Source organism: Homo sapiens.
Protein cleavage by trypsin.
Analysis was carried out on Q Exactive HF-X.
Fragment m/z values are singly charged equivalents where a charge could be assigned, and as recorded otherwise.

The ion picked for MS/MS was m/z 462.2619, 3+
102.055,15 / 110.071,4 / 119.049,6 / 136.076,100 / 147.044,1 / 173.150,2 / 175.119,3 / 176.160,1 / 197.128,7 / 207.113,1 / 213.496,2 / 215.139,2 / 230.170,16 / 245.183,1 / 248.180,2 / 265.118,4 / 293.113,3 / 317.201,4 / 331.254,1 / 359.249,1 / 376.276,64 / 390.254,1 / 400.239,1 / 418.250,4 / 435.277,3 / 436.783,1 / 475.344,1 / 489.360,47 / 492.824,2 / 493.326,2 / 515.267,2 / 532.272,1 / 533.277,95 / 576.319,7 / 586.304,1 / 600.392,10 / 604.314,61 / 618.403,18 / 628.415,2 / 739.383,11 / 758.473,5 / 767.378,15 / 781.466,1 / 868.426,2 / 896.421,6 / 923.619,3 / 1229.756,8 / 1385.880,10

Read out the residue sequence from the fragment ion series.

The precursor appears at m/z 462.2619 with charge 3+; its neutral mass is 1383.764 Da.

We read the y series from the C-terminus, starting from water plus a proton (19.018):
y1 376.276: +357.258 = K(+229.16)
y2 489.360: +113.084 = L/I
y3 618.403: +129.043 = E
y4 781.466: +163.063 = Y
From the final y ion to the full peptide (MH+): 603.31 = residues not identified by this step

b series (read from the N-terminus; start 1.007, a proton):
b1 317.201: +316.194 = S with the terminal +229.16
b2 418.250: +101.049 = T
b3 533.277: +115.027 = D
b4 604.314: +71.037 = A
b5 767.378: +163.064 = Y
b6 896.421: +129.043 = E
From the last b ion to the whole peptide (MH+ - H2O): 470.34 = a gap, perhaps K(+229.16) + L/I

The peptide comes out as [+229.1629]-STDAYELK[+229.1629], calculated mass 1383.765 Da. Note that the steps do not separate L from I.

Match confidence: firm, 99%
What each peak is: 102.06 is imm(E), 136.08 is imm(Y), 230.17 is whole tag, 245.18 is y2^2, 265.12 is internal YE-CO, 293.11 is internal YE, 317.20 is b1, 359.25 is y1-NH3, 376.28 is y1, 390.25 is a2, 400.24 is b2-H2O, 418.25 is b2, 489.36 is y2, 515.27 is b3-H2O, 533.28 is b3, 576.32 is a4, 586.30 is b4-H2O, 600.39 is y3-H2O, 604.31 is b4, 618.40 is y3, 739.38 is a5, 767.38 is b5, 781.47 is y4, 868.43 is a6, 896.42 is b6